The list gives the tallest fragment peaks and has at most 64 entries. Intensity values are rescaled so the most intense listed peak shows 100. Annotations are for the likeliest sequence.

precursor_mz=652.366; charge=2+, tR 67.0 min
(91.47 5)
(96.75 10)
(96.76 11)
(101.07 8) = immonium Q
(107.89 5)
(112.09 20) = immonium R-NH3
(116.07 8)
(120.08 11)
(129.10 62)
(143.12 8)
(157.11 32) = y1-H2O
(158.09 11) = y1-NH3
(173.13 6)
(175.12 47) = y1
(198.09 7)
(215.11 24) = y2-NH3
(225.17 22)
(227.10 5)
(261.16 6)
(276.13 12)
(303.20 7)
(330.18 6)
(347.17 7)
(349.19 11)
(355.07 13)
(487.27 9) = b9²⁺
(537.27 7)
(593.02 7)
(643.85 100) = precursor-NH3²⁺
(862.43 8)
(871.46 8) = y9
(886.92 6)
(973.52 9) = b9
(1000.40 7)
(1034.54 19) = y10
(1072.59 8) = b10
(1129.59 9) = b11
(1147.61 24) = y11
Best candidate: RIYLQGGQGVGR, probability 0.99
Elemental formula: C56H94N20O16; Bond coverage: 6 of 11; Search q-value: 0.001; Protein: 40S ribosomal protein S19 (TRIADDRAFT_38108, B3S4T5)

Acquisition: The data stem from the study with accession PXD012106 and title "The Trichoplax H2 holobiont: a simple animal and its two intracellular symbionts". Derived from Trichoplax sp. H2. Experimental condition: material: whole animals. Digestion: trypsin. Fragmentation: HCD; instrument: Q Exactive.